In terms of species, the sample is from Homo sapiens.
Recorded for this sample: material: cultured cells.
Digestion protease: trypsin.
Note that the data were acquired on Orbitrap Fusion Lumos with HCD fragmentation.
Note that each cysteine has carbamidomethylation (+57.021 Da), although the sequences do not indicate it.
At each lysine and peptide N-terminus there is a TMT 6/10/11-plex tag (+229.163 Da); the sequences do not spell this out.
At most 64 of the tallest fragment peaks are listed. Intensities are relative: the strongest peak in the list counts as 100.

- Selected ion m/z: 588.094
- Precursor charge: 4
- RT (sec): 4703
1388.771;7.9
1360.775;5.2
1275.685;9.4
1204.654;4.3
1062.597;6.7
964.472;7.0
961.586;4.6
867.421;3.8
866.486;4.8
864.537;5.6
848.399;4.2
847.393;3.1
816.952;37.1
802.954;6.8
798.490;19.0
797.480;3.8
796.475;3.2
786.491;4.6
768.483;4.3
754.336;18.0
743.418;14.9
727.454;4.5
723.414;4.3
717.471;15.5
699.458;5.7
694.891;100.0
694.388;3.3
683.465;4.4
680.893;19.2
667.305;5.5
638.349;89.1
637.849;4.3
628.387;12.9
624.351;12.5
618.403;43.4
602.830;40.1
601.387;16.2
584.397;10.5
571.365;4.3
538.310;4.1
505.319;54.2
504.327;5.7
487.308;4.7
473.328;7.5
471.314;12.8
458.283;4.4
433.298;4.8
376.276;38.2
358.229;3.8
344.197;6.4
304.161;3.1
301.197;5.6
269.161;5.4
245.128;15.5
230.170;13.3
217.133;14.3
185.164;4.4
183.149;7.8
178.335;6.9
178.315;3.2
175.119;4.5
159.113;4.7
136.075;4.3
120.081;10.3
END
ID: FSARPSSIEAIPFVIEK [99%]
Mods: only the fixed ones
Calculated monoisotopic mass: 2348.3510 Da
Explained intensity: 67%
Backbone bonds with an ion: 9 of 16
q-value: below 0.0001
Protein: 2-hydroxyacyl-CoA lyase 1 (HACL1, Q9UJ83)
Location: 137-153
Taxon: Homo sapiens
Ions assigned:
120.081  Imm-F
217.133  internal PF-CO
230.170  cleaved tag
245.128  internal PF
344.197  internal PFV
376.276  y1
487.308  y2-H2O
505.319  y2
538.310  b8^2
602.830  b9^2
618.403  y3
638.349  b10^2
694.891  b11^2
699.458  y4-H2O
717.471  y4
743.418  b12^2
816.952  b13^2
864.537  y5
866.486  b14^2
961.586  y6
1204.654  b9
1275.685  b10
1360.775  a11
1388.771  b11